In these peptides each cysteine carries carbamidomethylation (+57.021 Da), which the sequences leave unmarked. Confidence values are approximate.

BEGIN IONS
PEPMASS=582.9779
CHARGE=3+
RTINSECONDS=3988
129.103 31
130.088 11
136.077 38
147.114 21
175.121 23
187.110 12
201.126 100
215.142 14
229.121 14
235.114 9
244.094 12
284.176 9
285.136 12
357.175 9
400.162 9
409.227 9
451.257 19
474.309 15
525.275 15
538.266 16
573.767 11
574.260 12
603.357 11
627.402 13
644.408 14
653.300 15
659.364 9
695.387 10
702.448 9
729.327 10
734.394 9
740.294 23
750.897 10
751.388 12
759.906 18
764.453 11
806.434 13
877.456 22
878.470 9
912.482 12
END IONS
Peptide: DIENILHWNVTQHK, probability 90%
PTMs: none | Calculated mass: 1745.8849 Da | Intensity explained: 41% | Bonds covered: 6 of 13 | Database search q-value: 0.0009 | Termini: one end was not made by the enzyme | Order not shown by the fragments: D1-I2, N4-L6, W8-Q12
Fragment matches:
201.126,a2
129.103,y1-18
147.114,y1
759.906,y12^2
525.275,y8^2
229.121,b2
912.482,y7
751.388,y12-17^2
130.088,y1-17
695.387,y11^2
750.897,y12-18^2
284.176,y2

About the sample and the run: Biological source: Homo sapiens. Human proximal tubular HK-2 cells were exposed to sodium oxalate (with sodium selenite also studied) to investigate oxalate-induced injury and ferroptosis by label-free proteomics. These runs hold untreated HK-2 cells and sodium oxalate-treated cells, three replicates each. Conditions of this sample: strain: HK-2; material: cells. The peptides come from proteins digested with trypsin. Data were collected with HCD fragmentation on Q Exactive.